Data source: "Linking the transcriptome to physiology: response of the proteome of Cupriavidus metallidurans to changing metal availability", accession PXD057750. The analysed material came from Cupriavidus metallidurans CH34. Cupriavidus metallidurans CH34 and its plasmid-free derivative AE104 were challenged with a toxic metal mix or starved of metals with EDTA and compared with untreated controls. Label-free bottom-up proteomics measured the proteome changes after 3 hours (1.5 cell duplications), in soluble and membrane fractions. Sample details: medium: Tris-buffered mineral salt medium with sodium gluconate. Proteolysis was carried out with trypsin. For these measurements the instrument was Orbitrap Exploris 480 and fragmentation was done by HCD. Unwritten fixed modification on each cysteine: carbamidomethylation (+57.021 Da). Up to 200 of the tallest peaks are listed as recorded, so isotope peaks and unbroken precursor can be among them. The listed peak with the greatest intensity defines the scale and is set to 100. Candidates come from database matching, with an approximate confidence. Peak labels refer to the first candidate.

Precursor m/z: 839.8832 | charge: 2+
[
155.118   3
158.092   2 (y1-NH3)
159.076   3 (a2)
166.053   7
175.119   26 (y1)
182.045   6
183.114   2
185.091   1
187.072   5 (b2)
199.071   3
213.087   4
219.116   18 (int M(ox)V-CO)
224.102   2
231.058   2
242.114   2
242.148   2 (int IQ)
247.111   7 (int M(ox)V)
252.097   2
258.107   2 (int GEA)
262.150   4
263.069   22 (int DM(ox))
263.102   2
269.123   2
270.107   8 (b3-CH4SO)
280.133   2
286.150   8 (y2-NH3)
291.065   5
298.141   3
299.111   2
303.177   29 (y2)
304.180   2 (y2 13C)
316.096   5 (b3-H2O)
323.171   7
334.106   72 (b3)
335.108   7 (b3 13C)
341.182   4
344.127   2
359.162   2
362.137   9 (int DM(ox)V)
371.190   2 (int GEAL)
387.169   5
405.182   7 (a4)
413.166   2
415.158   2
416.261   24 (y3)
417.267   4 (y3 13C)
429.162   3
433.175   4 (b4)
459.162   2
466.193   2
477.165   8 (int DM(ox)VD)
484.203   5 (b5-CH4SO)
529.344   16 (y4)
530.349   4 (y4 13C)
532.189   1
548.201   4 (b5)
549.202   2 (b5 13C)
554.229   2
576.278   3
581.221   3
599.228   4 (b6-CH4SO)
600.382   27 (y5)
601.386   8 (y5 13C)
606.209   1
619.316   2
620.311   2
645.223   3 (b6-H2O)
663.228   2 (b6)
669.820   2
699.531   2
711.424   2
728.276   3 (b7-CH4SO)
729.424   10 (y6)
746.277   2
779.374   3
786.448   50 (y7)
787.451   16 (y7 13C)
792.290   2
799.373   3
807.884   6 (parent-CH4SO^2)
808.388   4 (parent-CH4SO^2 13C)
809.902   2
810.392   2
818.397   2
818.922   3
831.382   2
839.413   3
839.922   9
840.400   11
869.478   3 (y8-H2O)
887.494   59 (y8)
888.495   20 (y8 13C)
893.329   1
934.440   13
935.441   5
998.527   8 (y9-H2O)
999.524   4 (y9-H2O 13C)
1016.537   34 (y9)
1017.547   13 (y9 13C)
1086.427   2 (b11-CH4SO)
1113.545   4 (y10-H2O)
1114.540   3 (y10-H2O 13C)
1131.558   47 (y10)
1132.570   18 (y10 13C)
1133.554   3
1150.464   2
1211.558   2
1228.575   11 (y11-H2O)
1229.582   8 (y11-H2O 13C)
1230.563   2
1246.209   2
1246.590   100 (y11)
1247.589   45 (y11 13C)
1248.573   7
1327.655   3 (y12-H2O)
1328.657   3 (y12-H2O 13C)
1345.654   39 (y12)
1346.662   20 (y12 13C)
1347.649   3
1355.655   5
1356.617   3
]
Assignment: ADM(ox)VDDETGEALIQR
Chance of being right: 99%
Also possible: n/a
Modifications: oxidation on M3; Chemical formula: C67H111N19O29S; Measured neutral mass: 1677.752 Da; Residues the ladder does not order: A1-D2